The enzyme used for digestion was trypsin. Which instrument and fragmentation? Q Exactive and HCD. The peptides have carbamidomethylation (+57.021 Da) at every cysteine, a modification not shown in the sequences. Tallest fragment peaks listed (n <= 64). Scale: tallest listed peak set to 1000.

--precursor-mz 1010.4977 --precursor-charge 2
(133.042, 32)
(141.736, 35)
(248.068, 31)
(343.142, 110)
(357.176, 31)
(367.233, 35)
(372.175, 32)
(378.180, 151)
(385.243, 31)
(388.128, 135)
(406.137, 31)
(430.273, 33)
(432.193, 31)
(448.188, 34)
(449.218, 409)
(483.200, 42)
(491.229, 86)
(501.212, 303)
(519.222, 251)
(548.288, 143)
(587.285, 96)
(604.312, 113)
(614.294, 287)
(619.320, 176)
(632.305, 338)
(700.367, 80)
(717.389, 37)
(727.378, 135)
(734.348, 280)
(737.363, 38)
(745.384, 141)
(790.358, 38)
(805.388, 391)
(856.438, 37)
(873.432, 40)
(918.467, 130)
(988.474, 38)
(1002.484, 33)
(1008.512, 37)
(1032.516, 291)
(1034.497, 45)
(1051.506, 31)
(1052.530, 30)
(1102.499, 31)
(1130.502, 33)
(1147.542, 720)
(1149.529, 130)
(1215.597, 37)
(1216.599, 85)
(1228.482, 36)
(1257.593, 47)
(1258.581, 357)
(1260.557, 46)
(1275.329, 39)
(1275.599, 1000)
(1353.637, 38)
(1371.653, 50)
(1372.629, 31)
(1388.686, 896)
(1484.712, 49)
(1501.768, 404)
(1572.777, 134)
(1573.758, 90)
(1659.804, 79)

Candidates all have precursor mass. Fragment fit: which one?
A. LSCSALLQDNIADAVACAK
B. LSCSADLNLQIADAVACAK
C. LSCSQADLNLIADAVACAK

LSCSALLQDNIADAVACAK, option A. Number of matched b and y ions: 21 for A, 14 for B and 12 for C.

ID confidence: 0.99
Interpreted peaks: 1275.599 y12; 1388.686 y13; 1147.542 y11; 449.218 y4; 1501.768 y14; 805.388 y8; 1258.581 y12-NH3; 632.305 b6; 501.212 b5-H2O; 1032.516 y10; 614.294 b6-H2O; 734.348 y7; 519.222 b5; 619.320 y6; 378.180 y3; 548.288 y5; 745.384 b7; 727.378 b7-H2O; 1572.777 y15; 918.467 y9; 604.312 a6; 343.142 b3-H2O; 491.229 a5; 1659.804 y16; 1371.653 y13-NH3; 1484.712 y14-NH3; 1257.593 y12-H2O; 988.474 b9; 856.438 b8-NH3; 1215.597 b11; 448.188 b4; 1130.502 y11-NH3; 133.042 Imm-C(cam); 357.176 int LQD; 248.068 int SC; 406.137 int SCSA; 385.243 int SALL; 432.193 y4-NH3; 1102.499 b10